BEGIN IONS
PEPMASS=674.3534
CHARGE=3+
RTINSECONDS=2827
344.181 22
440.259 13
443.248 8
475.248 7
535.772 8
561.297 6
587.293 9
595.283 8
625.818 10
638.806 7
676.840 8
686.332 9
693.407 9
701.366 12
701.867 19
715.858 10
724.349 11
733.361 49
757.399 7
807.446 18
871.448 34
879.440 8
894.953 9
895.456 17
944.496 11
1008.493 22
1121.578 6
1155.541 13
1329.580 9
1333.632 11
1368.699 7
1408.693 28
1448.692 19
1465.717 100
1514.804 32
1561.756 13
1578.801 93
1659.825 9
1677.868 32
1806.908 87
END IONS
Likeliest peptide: TIEVIGGTELHNAVM[+15.9949]HGVK (high)
Molecular formula: C87H145N25O28S
Theoretical neutral mass: 2020.0412 Da
Precursor error: -1.4 ppm
Share of listed intensity explained: 84%
Bond coverage: 12 of 18
Protein match: Inter-alpha-trypsin inhibitor heavy chain H3 (A0A8C1Z0Q6)
Protein positions: 363-381
Fragment matches:
mz,ion
344.181,b3
440.259,y4
443.248,b4
561.297,y10(2+)
587.293,y5
625.818,y11(2+)
701.366,y14-CH4SO(2+)
701.867,y14-CH4SO(2+) isotope
724.349,y14-H2O(2+)
733.361,y14(2+)
757.399,y7
807.446,y8-CH4SO
871.448,y8
879.440,b17-H2O(2+)
894.953,y17-H2O(2+)
895.456,y17-H2O(2+) isotope
944.496,y9-CH4SO
1008.493,y9
1121.578,y10
1408.693,y13
1448.692,y14-NH3
1465.717,y14
1514.804,y15-CH4SO
1578.801,y15
1677.868,y16
1806.908,y17

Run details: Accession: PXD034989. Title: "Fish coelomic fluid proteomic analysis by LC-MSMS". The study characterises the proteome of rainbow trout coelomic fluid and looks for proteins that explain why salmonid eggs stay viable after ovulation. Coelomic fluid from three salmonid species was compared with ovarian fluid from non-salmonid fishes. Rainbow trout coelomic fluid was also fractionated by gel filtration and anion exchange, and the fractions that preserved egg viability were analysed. Digestion: trypsin. Data were collected on timsTOF Pro.